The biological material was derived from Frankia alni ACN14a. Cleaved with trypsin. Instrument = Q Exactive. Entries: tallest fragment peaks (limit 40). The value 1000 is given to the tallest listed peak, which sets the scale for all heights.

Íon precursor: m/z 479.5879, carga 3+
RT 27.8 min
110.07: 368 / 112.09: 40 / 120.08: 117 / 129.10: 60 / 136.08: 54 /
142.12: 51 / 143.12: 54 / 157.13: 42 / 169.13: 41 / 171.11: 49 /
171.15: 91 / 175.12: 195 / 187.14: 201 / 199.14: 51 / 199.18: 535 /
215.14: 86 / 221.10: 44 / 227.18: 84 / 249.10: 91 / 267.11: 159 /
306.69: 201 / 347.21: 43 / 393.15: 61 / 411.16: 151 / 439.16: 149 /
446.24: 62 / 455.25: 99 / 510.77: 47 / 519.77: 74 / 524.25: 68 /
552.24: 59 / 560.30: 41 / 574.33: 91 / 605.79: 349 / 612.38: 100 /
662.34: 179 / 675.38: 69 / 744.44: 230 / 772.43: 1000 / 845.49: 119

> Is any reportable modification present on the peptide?
No, there is none to report.

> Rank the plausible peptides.
LLGDEHPNTLTAR, very strong

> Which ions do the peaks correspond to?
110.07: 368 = imm H / 112.09: 40 = imm R-NH3 / 120.08: 117 = unknown / 129.10: 60 = unknown / 136.08: 54 = unknown /
142.12: 51 = unknown / 143.12: 54 = internal LG-CO / 157.13: 42 = unknown / 169.13: 41 = unknown / 171.11: 49 = internal LG /
171.15: 91 = unknown / 175.12: 195 = y1 / 187.14: 201 = internal TL-CO / 199.14: 51 = unknown / 199.18: 535 = a2 /
215.14: 86 = internal TL / 221.10: 44 = unknown / 227.18: 84 = b2 / 249.10: 91 = internal EH-H2O / 267.11: 159 = internal EH /
306.69: 201 = unknown / 347.21: 43 = y3 / 393.15: 61 = unknown / 411.16: 151 = unknown / 439.16: 149 = internal GDEH /
446.24: 62 = y8-H2O²⁺ / 455.25: 99 = y8²⁺ / 510.77: 47 = y9-H2O²⁺ / 519.77: 74 = y9²⁺ / 524.25: 68 = unknown /
552.24: 59 = unknown / 560.30: 41 = unknown / 574.33: 91 = unknown / 605.79: 349 = y11²⁺ / 612.38: 100 = unknown /
662.34: 179 = y12²⁺ / 675.38: 69 = y6 / 744.44: 230 = unknown / 772.43: 1000 = y7 / 845.49: 119 = unknown

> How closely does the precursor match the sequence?
We calculate m/z 479.5879, so the error is 0.0 ppm.